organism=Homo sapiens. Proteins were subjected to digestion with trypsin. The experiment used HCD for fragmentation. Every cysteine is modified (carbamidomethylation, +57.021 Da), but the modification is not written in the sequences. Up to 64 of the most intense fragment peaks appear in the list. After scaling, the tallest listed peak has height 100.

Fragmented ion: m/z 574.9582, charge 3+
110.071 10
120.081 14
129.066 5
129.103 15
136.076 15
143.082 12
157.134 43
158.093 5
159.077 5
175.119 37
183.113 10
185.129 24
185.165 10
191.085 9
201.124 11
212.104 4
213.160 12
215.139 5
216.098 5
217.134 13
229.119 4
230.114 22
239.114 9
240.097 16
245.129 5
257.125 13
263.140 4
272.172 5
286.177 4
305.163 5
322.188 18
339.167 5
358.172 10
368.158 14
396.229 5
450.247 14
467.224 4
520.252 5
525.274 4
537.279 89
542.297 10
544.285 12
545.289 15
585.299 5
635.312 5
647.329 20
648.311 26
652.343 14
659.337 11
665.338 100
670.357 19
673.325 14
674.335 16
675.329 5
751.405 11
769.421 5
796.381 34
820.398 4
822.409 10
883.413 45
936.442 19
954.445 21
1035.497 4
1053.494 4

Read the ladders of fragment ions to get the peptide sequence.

In neutral form, the 3+ precursor at m/z 574.9582 has a mass of 1721.853 Da.

Reading the y ions from the C-terminus, with water plus a proton (19.018) as the start:
y1 175.119: +156.101 = R
y2 322.188: +147.069 = F
y3 450.247: +128.059 = Q
y4 537.279: +87.032 = S
y5 665.338: +128.059 = Q
y6 796.381: +131.043 = M
y7 883.413: +87.032 = S
y8 954.445: +71.032 = A
Spacing between the final y ion and MH+: 768.42 = a gap, not read here

b series | from N-terminus | start H+ (1.007):
b2 185.129: +184.122 = a gap consistent with A + L/I
b3 286.177: +101.048 = T
b5 542.297: +256.120 = maybe Q + Q
b6 670.357: +128.060 = Q
b7 769.421: +99.064 = V

Sequence with mass gaps: [gap 184.122]T[gap 256.120]QVASMQSQFR.

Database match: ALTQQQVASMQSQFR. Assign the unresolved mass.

The gap of 184.122 is AL, calculated 184.121.
The gap of 256.120 is QQ, calculated 256.117.
Peptide mass: 1721.852 Da (calculated).

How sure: 99%
Identified fragments:
m/z 175.119: y1
m/z 322.188: y2
m/z 450.247: y3
m/z 537.279: y4
m/z 665.338: y5
m/z 796.381: y6
m/z 883.413: y7
m/z 954.445: y8
m/z 185.129: b2
m/z 286.177: b3
m/z 542.297: b5
m/z 670.357: b6
m/z 769.421: b7
m/z 158.093: y1-NH3
m/z 305.163: y2-NH3
m/z 520.252: y4-NH3
m/z 647.329: y5-H2O
m/z 648.311: y5-NH3
m/z 936.442: y8-H2O
m/z 1035.497: y9-H2O
m/z 396.229: b4-H2O
m/z 525.274: b5-NH3
m/z 652.343: b6-H2O
m/z 751.405: b7-H2O
m/z 157.134: a2
m/z 159.077: int AS
m/z 212.104: int TQ-H2O
m/z 215.139: int LT
m/z 216.098: int QS
m/z 230.114: int TQ
m/z 257.125: int QQ
m/z 358.172: int TQQ
m/z 120.081: Imm-F